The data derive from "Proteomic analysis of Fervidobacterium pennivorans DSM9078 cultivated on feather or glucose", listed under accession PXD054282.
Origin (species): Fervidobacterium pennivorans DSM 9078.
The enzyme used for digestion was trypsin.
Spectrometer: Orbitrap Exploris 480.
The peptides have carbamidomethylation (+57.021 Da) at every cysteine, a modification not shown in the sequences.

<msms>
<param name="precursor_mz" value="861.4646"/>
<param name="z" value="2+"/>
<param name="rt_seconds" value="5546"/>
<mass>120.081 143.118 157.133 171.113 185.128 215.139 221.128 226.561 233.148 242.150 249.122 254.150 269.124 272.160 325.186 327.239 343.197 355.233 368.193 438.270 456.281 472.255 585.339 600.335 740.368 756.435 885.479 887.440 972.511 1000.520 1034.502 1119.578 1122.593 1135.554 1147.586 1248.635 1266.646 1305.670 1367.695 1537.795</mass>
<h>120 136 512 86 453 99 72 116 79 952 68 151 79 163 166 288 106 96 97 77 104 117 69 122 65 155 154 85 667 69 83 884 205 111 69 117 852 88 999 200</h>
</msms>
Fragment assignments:
imm. F 120.081
LG-28 internal 143.118
a2 157.133
LG internal 171.113
b2 185.128
y2-18 215.139
TF-28 internal 221.128
y2 233.148
b3 242.150
TF internal 249.122
GLT-18 internal 254.150
PGN internal 269.124
GLT internal 272.160
a4 327.239
b4 355.233
PGNV internal 368.193
b5-18 438.270
b5 456.281
b6-18 585.339
y6 600.335
y7 756.435
y8 885.479
y9 972.511
y10 1119.578
b10 1122.593
y11-18 1248.635
y11 1266.646
y12 1367.695
y14 1537.795
Top hit: ALGLTFFSERPGNVLT
How sure: confident
Other possibilities: none
Protein match: Serine-pyruvate aminotransferase/archaeal aspartate aminotransferase (Ferpe_0342, H9UAE0)
Position in protein: 278-293
Taxon: Fervidobacterium pennivorans
Measured neutral mass: 1720.915 Da
Residues the ladder does not order: A1-L2, P11-V14, L15-T16